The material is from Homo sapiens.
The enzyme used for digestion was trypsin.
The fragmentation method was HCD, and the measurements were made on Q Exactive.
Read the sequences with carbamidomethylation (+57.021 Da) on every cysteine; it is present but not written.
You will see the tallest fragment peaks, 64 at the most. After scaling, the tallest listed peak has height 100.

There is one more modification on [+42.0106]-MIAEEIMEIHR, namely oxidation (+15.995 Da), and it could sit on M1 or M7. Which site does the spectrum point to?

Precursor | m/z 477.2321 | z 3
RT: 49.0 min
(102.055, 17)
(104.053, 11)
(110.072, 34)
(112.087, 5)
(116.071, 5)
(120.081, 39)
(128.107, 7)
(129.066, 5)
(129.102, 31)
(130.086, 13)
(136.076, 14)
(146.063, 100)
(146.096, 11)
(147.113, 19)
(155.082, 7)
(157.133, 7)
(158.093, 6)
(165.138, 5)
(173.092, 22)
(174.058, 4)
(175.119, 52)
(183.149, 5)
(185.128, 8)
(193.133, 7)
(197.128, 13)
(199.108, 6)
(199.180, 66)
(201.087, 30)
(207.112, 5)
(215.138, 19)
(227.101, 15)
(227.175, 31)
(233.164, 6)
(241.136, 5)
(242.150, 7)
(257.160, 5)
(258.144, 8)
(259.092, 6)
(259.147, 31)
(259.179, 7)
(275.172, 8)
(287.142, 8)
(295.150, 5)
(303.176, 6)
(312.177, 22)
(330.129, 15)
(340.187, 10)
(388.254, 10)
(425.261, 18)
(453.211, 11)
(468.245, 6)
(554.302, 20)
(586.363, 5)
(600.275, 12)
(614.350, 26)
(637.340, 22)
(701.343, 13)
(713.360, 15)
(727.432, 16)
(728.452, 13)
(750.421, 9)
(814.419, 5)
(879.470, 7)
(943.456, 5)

Putting the modification on M7 matches b(2) at 287.142, y(5) at 701.343 and y(7) at 943.456; putting it on M1 does not. The position is M7, as in [+42.0106]-MIAEEIM[+15.9949]EIHR.

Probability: 0.85
Peak identities:
102.06  Imm-E
104.05  Imm-M
110.07  Imm-H
112.09  Imm-R-NH3
146.06  a(1)
158.09  y(1)-NH3
174.06  b(1)
175.12  y(1)
259.15  a(2)
287.14  b(2)
295.15  y(2)-NH3
312.18  y(2)
330.13  int AEE
425.26  y(3)
554.30  y(4)
637.34  y(5)-CH4SO
701.34  y(5)
750.42  y(6)-CH4SO
814.42  y(6)
879.47  y(7)-CH4SO
943.46  y(7)